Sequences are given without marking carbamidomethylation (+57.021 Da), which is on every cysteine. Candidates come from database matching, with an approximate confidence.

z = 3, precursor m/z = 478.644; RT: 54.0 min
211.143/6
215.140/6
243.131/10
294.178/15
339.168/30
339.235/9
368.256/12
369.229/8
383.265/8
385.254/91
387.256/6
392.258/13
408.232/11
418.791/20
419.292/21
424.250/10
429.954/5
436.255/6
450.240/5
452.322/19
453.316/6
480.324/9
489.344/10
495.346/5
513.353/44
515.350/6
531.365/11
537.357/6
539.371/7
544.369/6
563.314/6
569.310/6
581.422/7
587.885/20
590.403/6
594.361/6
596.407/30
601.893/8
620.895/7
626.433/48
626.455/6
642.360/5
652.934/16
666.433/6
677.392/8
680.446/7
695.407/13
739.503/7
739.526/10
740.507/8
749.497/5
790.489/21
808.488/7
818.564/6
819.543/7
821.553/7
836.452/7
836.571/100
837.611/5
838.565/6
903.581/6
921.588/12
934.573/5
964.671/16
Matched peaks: 385.254 y3 +PIR, 513.353 y4 +K, 626.433 y5 +I, 739.526 y6 +I, 836.571 y7 +P, 418.791 y7++, 964.671 y8 +K, 539.371 y9++ +I, 596.407 y10++ +N, 652.934 y11++ +L, 243.131 b2 +EL, 695.407 b6, 808.488 b7 +I, 921.588 b8 +I, 819.543 y7-NH3, 587.885 y10-NH3++, 339.168 b3-H2O, 677.392 b6-H2O, 790.489 b7-H2O, 903.581 b8-H2O, 215.140 a2, 211.143 internal PI, 339.235 internal IKP, 452.322 internal IKPI, 419.292 y7++ iso1
Peptide call: ELNIKPIIKPIR
Match confidence: very strong
PTMs: none; Calculated mass: 1432.9130 Da; Explained intensity: 67%; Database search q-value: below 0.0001; Organism: Flavobacterium johnsoniae

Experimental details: The biological material was derived from Flavobacterium johnsoniae. Recorded for this sample: medium: CYE medium. Cleavage enzyme: trypsin. MS instrument: timsTOF Pro.